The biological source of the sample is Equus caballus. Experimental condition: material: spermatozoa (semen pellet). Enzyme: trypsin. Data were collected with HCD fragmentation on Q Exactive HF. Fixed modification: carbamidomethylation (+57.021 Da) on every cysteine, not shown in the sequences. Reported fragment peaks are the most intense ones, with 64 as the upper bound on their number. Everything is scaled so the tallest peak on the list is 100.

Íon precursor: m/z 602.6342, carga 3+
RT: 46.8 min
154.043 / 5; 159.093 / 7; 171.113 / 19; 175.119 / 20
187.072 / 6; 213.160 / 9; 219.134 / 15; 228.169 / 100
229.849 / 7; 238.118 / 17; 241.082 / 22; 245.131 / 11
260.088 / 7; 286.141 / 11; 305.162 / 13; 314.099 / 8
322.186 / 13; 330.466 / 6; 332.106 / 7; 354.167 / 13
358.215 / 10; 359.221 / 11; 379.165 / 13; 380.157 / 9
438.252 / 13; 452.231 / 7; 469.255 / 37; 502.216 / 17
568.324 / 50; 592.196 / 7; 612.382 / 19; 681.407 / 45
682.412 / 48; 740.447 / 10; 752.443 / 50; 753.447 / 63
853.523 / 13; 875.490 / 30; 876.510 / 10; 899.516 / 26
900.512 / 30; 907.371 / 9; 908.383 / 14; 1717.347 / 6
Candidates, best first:
#1 VADTDYNQFAIVFFR: 99%
Modifications: none | Chemical formula: C85H120N20O24 | Error: +1.3 ppm | Matched intensity: 39% | Cleavages seen: 10 of 14 | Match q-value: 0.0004 | From protein: Lipocalin 2 (LCN2, A0A9L0SLH9) | Measured neutral mass: 1804.881 Da | Stretches of unproven order: V1-A2, T4-D5, Y6-Q8
Fragment annotation: 171.113: b2+, 175.119: y1+, 286.141: b3+, 305.162: y2-NH3+, 314.099: int DTD-H2O, 322.186: y2+, 332.106: int DTD, 452.231: y3-NH3+, 469.255: y3+, 502.216: b5+, 568.324: y4+, 681.407: y5+, 752.443: y6+, 899.516: y7+, 907.371: b8+